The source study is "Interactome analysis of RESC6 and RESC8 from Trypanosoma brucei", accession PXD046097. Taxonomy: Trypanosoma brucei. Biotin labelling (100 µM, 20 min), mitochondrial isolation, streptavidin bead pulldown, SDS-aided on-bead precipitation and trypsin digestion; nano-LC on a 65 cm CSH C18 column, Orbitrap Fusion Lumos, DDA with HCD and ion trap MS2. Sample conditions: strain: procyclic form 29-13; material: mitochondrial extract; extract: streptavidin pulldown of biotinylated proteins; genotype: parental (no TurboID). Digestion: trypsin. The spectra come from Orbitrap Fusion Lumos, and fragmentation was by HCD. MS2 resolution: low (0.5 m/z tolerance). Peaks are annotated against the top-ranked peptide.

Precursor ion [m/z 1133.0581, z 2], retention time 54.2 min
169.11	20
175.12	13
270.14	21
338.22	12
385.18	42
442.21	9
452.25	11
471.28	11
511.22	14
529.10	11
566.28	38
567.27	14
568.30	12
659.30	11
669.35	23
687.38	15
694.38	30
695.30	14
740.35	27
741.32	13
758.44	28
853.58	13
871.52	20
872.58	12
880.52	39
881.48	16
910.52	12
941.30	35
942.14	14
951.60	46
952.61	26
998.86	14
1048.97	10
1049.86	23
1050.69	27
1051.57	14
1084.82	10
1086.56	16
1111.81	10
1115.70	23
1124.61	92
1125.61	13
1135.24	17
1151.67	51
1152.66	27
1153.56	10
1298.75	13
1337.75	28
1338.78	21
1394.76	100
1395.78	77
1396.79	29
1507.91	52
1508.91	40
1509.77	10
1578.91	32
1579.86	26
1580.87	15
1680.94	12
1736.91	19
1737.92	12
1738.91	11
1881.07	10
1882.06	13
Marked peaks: y1 = 175.12, y2 = 338.22, y3 = 452.25, y4 = 566.28, y5 = 694.38, y6 = 880.52, y7 = 951.60, y8 = 1050.69, y9 = 1151.67, y10 = 1337.75, y11 = 1394.76, y12 = 1507.91, y13 = 1578.91, y15 = 1736.91, y17 = 1881.07, y17(2+) = 941.30, y18(2+) = 998.86, y20(2+) = 1084.82, b2 = 169.11, b3 = 270.14, b4 = 385.18, b5 = 442.21, b8 = 687.38, b9 = 758.44, b10 = 871.52, b6-H2O = 511.22, b8-H2O = 669.35, b9-H2O = 740.35, b10-H2O = 853.58, b11-H2O = 910.52, a8 = 659.30, a12 = 1086.56, y4+i = 567.27, y5+i = 695.30, b9-H2O+i = 741.32, b10+i = 872.58, y6+i = 881.48, y7+i = 952.61, y8+i = 1051.57, y9+i = 1152.66, y10+i = 1338.78, y11+i = 1395.78, y12+i = 1508.91, y13+i = 1579.86, y15+i = 1737.92, y17+i = 1882.06
Leading candidate: PATDGSGTALGWTVAWKNNYR
Certainty: 99%
Modified residues: none
Calculated monoisotopic mass: 2264.0974 Da
Intensity explained: 78%
Backbone bonds with an ion: 19 of 20
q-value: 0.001
Protein match: Streptavidin (P22629)
Protein positions: 88-108
Taxon: Streptomyces avidinii
Measured neutral mass: 2264.102 Da
Cleavage: one end was not made by the enzyme
Residues whose order the peaks leave open: G7-T8